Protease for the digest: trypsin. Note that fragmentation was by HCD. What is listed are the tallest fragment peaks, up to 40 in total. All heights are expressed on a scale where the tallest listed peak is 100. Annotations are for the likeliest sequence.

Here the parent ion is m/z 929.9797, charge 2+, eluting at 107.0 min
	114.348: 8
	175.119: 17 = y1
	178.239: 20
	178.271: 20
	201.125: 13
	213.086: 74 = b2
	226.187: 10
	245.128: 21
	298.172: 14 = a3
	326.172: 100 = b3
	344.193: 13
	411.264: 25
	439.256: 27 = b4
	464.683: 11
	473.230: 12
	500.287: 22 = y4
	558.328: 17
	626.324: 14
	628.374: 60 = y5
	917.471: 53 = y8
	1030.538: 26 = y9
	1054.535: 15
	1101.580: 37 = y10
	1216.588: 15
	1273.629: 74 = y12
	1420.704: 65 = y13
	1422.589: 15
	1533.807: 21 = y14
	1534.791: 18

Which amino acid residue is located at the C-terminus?
Arginine, symbol R.

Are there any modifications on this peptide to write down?
No, none to report.

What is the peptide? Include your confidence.
1. PDILFGDAISSDKPIDR - 99%

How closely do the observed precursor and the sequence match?
With a calculated m/z of 929.9809, the error comes to -1.3 ppm.

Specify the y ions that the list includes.
y1, y4, y5, y8, y9, y10, y12, y13 and y14.